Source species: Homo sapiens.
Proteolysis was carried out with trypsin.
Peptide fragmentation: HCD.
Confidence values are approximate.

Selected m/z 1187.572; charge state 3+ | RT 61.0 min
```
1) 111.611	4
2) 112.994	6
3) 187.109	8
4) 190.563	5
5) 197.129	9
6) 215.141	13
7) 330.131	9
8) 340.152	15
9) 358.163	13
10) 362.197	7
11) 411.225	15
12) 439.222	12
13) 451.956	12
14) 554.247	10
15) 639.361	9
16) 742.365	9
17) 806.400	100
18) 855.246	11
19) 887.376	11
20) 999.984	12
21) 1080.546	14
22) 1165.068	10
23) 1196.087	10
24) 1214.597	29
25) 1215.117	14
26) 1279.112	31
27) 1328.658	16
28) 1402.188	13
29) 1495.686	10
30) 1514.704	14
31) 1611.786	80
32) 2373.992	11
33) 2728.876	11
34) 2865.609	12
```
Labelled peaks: 806.40 -> y15²⁺; 1611.79 -> y15; 1279.11 -> y23²⁺; 1214.60 -> y22²⁺; 1328.66 -> y24²⁺; 340.15 -> b3-H2O; 1080.55 -> y10; 358.16 -> b3; 1402.19 -> y25²⁺; 215.14 -> a2; 439.22 -> b4-H2O; 887.38 -> b8-H2O; 554.25 -> b5-H2O; 330.13 -> int(DVD)
Best hit: ELDVDADFVETSELWSLPPHAETATASSTWQK
Match confidence: 90%
Modifications: none
Species: Homo sapiens
Measured neutral mass: 3559.694 Da